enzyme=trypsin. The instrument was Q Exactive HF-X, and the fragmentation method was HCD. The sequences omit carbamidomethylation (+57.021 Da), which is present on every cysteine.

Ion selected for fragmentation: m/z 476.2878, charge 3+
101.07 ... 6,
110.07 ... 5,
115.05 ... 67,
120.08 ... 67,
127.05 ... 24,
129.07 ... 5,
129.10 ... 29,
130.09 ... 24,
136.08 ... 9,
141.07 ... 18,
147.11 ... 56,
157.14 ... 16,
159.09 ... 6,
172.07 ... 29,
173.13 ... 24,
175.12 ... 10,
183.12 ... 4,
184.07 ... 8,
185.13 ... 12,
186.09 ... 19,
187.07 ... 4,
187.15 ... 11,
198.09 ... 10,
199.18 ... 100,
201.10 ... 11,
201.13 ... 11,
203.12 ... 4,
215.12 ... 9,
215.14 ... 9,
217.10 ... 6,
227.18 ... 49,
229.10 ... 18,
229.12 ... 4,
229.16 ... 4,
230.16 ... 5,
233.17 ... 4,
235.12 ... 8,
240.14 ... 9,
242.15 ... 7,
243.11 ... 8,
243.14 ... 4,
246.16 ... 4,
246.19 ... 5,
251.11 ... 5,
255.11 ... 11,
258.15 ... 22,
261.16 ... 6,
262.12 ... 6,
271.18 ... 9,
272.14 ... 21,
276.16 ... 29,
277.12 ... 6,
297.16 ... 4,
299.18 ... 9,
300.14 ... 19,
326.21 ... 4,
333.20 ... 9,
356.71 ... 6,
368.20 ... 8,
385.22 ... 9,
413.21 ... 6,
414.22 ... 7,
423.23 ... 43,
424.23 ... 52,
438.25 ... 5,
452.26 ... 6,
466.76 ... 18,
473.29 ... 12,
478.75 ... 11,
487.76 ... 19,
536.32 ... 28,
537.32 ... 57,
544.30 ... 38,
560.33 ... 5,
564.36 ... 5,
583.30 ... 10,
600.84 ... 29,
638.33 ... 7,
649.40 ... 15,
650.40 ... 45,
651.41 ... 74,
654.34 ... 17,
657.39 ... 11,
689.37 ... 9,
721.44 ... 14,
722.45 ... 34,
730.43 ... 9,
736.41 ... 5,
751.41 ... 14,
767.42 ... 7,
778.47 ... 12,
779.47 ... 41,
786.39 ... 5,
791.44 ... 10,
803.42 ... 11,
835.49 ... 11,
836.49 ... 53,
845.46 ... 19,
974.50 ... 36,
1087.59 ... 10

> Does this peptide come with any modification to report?
No modifications to list.

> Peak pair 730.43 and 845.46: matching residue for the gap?
Observed 115.03, residue mass 115.03, matched to aspartate (D).

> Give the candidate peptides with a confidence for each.
ILIIEDEKNLAR [99%]

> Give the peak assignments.
y1 (175.12), a2 (199.18), b2 (227.18), y2 (246.16), internal-NLA (299.18), y6-18^2 (356.71), y7^2 (423.23), y4 (473.29), y8-18^2 (478.75), y8^2 (487.76), y9^2 (544.30), y10^2 (600.84), y11^2 (657.39), y6 (730.43), y7 (845.46), y8 (974.50), y9 (1087.59)
Likely also present: GGGGALLFEK, 2+, precursor 474.77. Ions: b2 (115.05), y1 (147.11), b3 (172.07), b4 (229.10), y2 (276.16), b5 (300.14), y4 (536.32), y5 (649.40)